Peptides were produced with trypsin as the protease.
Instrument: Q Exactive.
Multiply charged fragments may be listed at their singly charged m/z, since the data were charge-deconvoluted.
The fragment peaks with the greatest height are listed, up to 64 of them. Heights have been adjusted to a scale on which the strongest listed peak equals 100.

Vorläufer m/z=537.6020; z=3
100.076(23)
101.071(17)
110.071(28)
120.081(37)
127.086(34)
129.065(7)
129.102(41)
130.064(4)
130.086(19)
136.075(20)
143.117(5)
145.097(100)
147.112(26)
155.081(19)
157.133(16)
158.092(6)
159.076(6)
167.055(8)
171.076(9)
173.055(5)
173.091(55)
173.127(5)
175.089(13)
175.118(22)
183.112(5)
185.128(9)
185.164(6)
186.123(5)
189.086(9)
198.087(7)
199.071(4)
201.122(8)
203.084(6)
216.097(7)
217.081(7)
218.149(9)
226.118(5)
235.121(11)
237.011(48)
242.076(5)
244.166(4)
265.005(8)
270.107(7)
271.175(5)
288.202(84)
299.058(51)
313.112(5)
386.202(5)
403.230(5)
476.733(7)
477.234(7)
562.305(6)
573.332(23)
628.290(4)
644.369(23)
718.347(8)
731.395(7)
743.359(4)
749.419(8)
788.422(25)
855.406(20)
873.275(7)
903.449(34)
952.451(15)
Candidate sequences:
* TALASTNPHADWQAK (45%)
* TAIASTNPHADWQAK (45%)
The sequence fits with Ile and with Leu.
Observed mass: 1609.784 Da
Identified fragments under the best match: 147.11: y1, 218.15: y2, 718.35: y6, 855.41: y7, 952.45: y8, 476.73: y8^2, 173.09: b2, 129.10: y1-H2O, 130.09: y1-NH3, 201.12: y2-NH3, 155.08: b2-H2O, 145.10: a2, 101.07: imm. Q, 110.07: imm. H, 477.23: y8^2 isotope